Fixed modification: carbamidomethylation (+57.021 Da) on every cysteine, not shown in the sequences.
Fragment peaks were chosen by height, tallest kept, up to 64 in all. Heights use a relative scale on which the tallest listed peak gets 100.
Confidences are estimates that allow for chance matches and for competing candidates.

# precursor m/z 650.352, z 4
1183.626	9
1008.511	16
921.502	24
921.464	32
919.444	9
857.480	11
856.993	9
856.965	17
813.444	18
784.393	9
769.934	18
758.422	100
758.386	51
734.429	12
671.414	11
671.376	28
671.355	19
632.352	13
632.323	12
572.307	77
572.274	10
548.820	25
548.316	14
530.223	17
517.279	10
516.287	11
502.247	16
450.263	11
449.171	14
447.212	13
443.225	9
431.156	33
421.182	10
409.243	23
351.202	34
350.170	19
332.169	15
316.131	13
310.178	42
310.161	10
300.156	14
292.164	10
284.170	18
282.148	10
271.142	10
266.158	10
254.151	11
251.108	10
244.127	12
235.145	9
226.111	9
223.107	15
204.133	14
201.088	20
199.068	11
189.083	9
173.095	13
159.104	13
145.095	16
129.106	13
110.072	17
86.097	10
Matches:
* TAAAQVGTSVSSATNTSTRPIITVHK, fairly high
Modified residues: none; Calculated mass: 2597.3773 Da; Bond coverage: 8 of 25; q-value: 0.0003; Protein match: Host cell factor 1 (HCFC1, P51610); Location: 612-637; Measured neutral mass: 2597.379 Da; Order taken from the database: T1-A2, A4-Q5, V6-V10, T14-V24, H25-K26
Annotation:
284.170: y2 +HK
734.429: y13^2+
769.934: y14^2+ +A
813.444: y15^2+ +S
856.965: y16^2+ +S
173.095: b2 +TA
244.127: b3 +A
443.225: b5 +AQ
145.095: a2
86.097: immonium L/I
110.072: immonium H

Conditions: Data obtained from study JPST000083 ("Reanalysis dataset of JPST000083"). Sampled organism(s): Homo sapiens. Experimental condition: strain: 414C2 induced pluripotent stem cell line; material: cells. Enzyme used for proteolysis: trypsin. Instrument: TripleTOF 5600.